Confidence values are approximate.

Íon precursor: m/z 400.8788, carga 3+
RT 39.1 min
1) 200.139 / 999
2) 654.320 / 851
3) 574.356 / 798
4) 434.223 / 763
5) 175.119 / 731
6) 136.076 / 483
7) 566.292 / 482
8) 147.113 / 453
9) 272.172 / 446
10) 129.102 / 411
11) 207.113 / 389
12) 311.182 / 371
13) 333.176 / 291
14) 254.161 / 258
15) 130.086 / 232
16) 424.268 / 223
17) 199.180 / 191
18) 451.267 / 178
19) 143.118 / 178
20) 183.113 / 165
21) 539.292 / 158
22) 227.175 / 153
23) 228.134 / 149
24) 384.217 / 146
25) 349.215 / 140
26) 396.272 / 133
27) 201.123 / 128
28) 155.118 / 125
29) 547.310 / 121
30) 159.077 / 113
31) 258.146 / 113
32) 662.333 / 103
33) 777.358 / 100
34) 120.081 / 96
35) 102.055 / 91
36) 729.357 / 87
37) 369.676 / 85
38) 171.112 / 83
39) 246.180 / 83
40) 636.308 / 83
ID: RPGIDDITGEK 99%
Calculated monoisotopic mass: 1199.6146 Da
Precursor mass error: -0.0 ppm
Intensity explained: 43%
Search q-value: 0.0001
Observed mass: 1199.615 Da
Residues whose order the peaks leave open: R1-P2, G9-E10
Ion assignments: immonium E at 102.055, y1-H2O at 129.102, y1-NH3 at 130.086, y1 at 147.113, b2 at 254.161, y2-H2O at 258.146, b3 at 311.182, y3 at 333.176, a4 at 396.272, b4 at 424.268, y4 at 434.223, b5 at 539.292, y5 at 547.310, b6-H2O at 636.308, b6 at 654.320, y6 at 662.333, y7 at 777.358

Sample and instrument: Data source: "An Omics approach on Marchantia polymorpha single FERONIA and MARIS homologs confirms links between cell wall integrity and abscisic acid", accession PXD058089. The sample was taken from Marchantia polymorpha. Sample conditions: run type: fraction series; material: thallus with rhizoids; pooled conditions: Tak-1, Tak-2, Mpfer-1, Mpmri-1; extract: strong cation exchange fractionation; fraction: SCX fraction 7. Cleaved with trypsin. The mass spectrometer used was Q Exactive Plus, with HCD as the fragmentation method.